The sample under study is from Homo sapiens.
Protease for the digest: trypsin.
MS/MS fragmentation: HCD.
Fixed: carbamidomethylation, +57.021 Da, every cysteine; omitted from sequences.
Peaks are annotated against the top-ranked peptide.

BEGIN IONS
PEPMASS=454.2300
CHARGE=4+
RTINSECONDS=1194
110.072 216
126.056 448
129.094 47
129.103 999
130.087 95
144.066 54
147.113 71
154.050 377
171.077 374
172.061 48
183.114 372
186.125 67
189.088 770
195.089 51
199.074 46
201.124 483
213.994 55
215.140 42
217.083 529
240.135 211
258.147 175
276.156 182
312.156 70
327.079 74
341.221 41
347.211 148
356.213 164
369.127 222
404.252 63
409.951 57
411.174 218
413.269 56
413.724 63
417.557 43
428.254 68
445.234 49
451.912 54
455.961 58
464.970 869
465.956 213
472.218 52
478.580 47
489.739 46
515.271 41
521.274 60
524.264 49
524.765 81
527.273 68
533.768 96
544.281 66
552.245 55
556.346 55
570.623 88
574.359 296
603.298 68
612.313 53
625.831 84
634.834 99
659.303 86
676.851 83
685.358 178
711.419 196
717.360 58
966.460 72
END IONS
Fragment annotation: 147.113: y1 | 276.156: y2 | 404.252: y3 | 574.359: y5 | 711.419: y6 | 356.213: y6++ | 413.724: y7++ | 634.834: y11++ | 685.358: y12++ | 217.083: b2 | 552.245: b10++ | 129.103: y1-H2O | 130.087: y1-NH3 | 258.147: y2-H2O | 556.346: y5-H2O | 347.211: y6-H2O++ | 533.768: y9-NH3++ | 625.831: y11-H2O++ | 676.851: y12-NH3++ | 199.074: b2-H2O | 189.088: a2 | 428.254: int. GIKE | 110.072: imm(H)
Top hit: SEEVTGKQEDHGIKEK
How sure: 0.99
Mods: none | Formula: C75H124N22O30 | Error: +3.0 ppm | Share of listed intensity explained: 46% | Cleavages seen: 9 of 15